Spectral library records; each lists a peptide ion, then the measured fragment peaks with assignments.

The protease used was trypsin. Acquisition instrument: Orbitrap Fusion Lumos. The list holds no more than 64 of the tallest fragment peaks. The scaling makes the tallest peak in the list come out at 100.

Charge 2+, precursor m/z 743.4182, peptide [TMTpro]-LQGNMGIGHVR
[175.119 9] [y1]
[207.538 5]
[213.547 4]
[226.807 5]
[226.822 100]
[226.836 9]
[230.169 7]
[299.061 6]
[305.214 10] [whole tag]
[390.305 13] [a1]
[411.246 5] [y3]
[418.298 21] [b1]
[451.323 6]
[477.005 6]
[503.490 5]
[529.655 5]
[546.354 7] [b2]
[547.661 5]
[558.125 5]
[606.827 6] [b9 2+]
[636.397 6]
[638.369 6] [y6]
[734.904 22] [p-NH3 2+]
[745.321 6]
[905.484 6] [b6]
[940.475 15] [y9]
[1018.573 6] [b7]
[1051.511 7] [y10-NH3]
[1068.531 18] [y10]
[1181.617 8]
[1256.670 9]
[1307.660 7]
[1324.691 94]
[1328.702 37]
[1330.712 49]
[1331.712 53]
[1352.685 7]
Confidence: 0.99

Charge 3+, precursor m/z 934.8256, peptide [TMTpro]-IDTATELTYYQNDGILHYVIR
[110.071 10] [immonium H]
[136.075 77] [immonium Y]
[175.118 23] [y1]
[197.128 10] [int(LT-H2O)]
[215.138 9] [int(LT)]
[226.821 48]
[231.097 11] [int(TE)]
[237.123 11] [int(TY-CO)]
[265.117 9] [int(TY)]
[288.202 14] [y2]
[292.129 13] [int(YQ)]
[299.137 15]
[308.159 10]
[326.170 11]
[344.201 23] [y5 2+]
[353.208 16]
[385.722 11]
[387.270 27] [y3]
[394.726 80]
[400.741 8] [y6 2+]
[403.731 23]
[418.298 30] [b1]
[427.217 8]
[459.247 95]
[468.252 16]
[485.794 14] [y8 2+]
[524.795 14]
[533.325 42] [b2]
[550.333 64] [y4]
[557.307 10]
[566.313 51]
[575.318 40]
[633.846 10]
[634.372 42] [b3]
[647.844 12]
[655.353 8] [y11-H2O 2+]
[655.846 15] [y11-NH3 2+]
[661.384 8]
[687.392 74] [y5]
[705.408 96] [b4]
[746.389 9]
[762.434 8]
[788.445 49] [b5-H2O]
[800.475 68] [y6]
[806.456 76] [b5]
[907.506 11]
[917.488 24] [b6-H2O]
[970.579 100] [y8]
[1048.582 50] [b7]
[1085.606 36] [y9]
[1105.611 10]
[1131.618 67] [b8-H2O]
[1149.628 40] [b8]
[1182.625 11] [y10-NH3]
[1199.647 82] [y10]
[1294.675 18] [b9-H2O]
[1309.695 9] [y11-H2O]
[1310.683 29] [y11-NH3]
[1327.706 62] [y11]
[1490.769 57] [y12]
[1636.813 8] [y13-NH3]
[1653.830 24] [y13]
[1754.869 15] [y14]
[1755.890 18]
Confidence: 0.99

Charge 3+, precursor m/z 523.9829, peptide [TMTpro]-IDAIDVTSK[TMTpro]
[187.107 8] [int(DV-CO)]
[201.123 3] [int(VT)]
[215.102 3] [int(DV)]
[226.810 3]
[226.826 16]
[229.118 7] [int(ID)]
[230.170 6]
[269.680 3] [y2 2+]
[289.184 2]
[297.120 5]
[298.139 4] [int(DVT-H2O)]
[300.154 2] [int(DAI)]
[302.193 3]
[302.686 2]
[305.214 6] [whole tag]
[316.150 5] [int(DVT)]
[320.203 1] [y3 2+]
[336.223 4]
[359.227 2]
[388.288 3]
[390.303 3] [a1]
[415.181 1] [int(DAID)]
[418.298 12] [b1]
[433.273 1]
[438.174 1]
[450.317 3]
[451.319 58] [y1]
[477.047 1]
[483.197 2]
[516.798 3]
[520.339 3] [y2-H2O]
[532.323 3]
[533.325 45] [b2]
[537.349 3]
[538.351 67] [y2]
[564.403 5]
[576.368 6] [a3]
[603.371 8]
[604.362 100] [b3]
[621.389 3] [y3-H2O]
[631.385 1]
[638.396 2]
[639.399 46] [y3]
[651.345 1]
[689.450 5] [a4]
[716.440 1]
[717.446 21] [b4]
[738.469 4] [y4]
[761.841 1]
[771.462 1]
[814.462 1] [b5-H2O]
[819.453 1]
[831.467 6]
[832.472 99] [b5]
[835.481 1] [y5-H2O]
[853.494 5] [y5]
[903.547 1] [a6]
[931.542 5] [b6]
[1155.961 1]
Confidence: 0.99